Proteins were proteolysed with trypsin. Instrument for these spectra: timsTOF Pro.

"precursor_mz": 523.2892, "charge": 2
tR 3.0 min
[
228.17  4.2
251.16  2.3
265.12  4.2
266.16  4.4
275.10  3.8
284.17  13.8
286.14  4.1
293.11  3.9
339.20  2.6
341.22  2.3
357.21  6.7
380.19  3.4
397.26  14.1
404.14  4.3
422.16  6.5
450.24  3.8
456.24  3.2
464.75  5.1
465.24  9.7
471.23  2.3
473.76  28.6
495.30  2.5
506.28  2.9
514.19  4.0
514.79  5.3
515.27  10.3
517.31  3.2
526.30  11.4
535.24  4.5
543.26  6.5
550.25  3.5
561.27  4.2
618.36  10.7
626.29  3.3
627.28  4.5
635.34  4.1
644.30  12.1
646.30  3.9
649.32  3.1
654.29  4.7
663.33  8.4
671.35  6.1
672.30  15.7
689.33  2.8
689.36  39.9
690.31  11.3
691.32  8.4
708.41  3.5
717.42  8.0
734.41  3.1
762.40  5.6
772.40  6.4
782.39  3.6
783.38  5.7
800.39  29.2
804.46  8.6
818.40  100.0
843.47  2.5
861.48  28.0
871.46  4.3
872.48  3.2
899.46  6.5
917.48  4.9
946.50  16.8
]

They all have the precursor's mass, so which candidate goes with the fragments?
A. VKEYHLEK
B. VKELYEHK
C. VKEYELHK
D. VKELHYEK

C: VKEYELHK. The b and y ions that match come to 9 for A, 10 for B, 13 for C and 8 for D.

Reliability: high, 99%
Annotated peaks:
- y2, 284.17
- y3, 397.26
- y4, 526.30
- y5, 689.36
- y6, 818.40
- y7, 946.50
- y7++, 473.76
- b2, 228.17
- b3, 357.21
- b5, 649.32
- b6, 762.40
- b7, 899.46
- b7++, 450.24
- y2-H2O, 266.16
- y5-H2O, 671.35
- y6-H2O, 800.39
- y7-H2O++, 464.75
- y7-NH3++, 465.24
- b3-H2O, 339.20
- a6, 734.41
- int EY-CO, 265.12
- int EY-H2O, 275.10
- int EY, 293.11
- int ELH, 380.19
- int EYE-H2O, 404.14
- int EYE, 422.16
- int EYEL, 535.24
- int YELH, 543.26
- int KEYE, 550.25